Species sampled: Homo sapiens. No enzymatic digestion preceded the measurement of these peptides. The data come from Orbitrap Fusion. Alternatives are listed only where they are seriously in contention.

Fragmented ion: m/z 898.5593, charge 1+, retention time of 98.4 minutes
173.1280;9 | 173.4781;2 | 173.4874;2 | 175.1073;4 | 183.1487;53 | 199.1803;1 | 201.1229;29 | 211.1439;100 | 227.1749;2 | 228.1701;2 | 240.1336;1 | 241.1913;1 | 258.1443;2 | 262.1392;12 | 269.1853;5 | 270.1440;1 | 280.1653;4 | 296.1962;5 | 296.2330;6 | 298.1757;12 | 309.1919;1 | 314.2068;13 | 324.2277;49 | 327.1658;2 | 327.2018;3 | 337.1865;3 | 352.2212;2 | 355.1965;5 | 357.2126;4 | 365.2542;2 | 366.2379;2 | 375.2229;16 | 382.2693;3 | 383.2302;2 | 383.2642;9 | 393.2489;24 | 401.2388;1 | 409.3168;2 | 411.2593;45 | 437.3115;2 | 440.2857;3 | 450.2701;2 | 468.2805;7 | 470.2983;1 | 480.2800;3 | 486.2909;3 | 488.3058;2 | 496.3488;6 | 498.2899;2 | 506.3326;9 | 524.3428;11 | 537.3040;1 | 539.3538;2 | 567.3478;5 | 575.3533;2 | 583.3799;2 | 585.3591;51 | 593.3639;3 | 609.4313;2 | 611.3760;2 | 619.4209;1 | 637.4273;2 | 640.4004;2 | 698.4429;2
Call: SLIPIISGV
P(correct): 98%
PTMs: none
Theoretical neutral mass: 897.5535 Da
Precursor mass error: -1.7 ppm
Share of listed intensity explained: 84%
Protein match: Solute carrier family 35 member E1 (SLC35E1, Q96K37)
Residues: 168-176
Measured neutral mass: 897.552 Da
Peak identities:
* 173.1280 = a2
* 175.1073 = y2
* 183.1487 = internal IP-CO
* 199.1803 = internal LI-CO
* 201.1229 = b2
* 211.1439 = internal IP
* 227.1749 = internal LI
* 240.1336 = internal ISG-H2O
* 258.1443 = internal ISG
* 262.1392 = y3
* 314.2068 = b3
* 324.2277 = internal LIP
* 357.2126 = y4-H2O
* 375.2229 = y4
* 383.2642 = a4
* 393.2489 = b4-H2O
* 411.2593 = b4
* 437.3115 = internal LIPI
* 468.2805 = internal PIISG
* 470.2983 = y5-H2O
* 488.3058 = y5
* 496.3488 = a5
* 506.3326 = b5-H2O
* 524.3428 = b5
* 567.3478 = y6-H2O
* 585.3591 = y6
* 609.4313 = a6
* 619.4209 = b6-H2O
* 637.4273 = b6
* 698.4429 = y7